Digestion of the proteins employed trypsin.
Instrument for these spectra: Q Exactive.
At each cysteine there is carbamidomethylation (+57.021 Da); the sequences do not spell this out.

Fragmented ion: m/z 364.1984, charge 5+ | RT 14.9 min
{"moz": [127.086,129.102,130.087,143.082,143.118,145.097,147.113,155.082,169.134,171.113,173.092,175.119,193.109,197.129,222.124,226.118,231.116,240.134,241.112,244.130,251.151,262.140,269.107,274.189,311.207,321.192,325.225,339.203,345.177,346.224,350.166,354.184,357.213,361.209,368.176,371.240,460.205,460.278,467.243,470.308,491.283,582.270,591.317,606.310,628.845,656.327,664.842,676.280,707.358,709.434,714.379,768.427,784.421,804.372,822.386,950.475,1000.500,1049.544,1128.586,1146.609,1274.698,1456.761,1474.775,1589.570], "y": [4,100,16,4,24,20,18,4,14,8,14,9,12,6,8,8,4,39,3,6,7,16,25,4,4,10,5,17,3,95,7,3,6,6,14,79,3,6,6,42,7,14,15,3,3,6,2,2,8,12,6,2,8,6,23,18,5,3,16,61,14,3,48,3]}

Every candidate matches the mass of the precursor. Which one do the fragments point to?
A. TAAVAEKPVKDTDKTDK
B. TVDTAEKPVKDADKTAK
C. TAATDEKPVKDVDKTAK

Choose A, TAAVAEKPVKDTDKTDK.

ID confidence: 99%
Peak annotations: 147.11 = y1+, 262.14 = y2+, 491.28 = y4+, 606.31 = y5+, 707.36 = y6+, 354.18 = y6++, 822.39 = y7+, 950.48 = y8+, 1049.54 = y9+, 1146.61 = y10+, 1274.70 = y11+, 1474.78 = y13+, 173.09 = b2+, 244.13 = b3+, 768.43 = b8+, 129.10 = y1-H2O+, 130.09 = y1-NH3+, 345.18 = y3-H2O+, 804.37 = y7-H2O+, 1128.59 = y10-H2O+, 628.85 = y11-H2O++, 1456.76 = y13-H2O+, 155.08 = b2-H2O+, 226.12 = b3-H2O+, 145.10 = a2+, 325.23 = KPV internal, 460.21 = KDTD internal, 656.33 = PVKDTD internal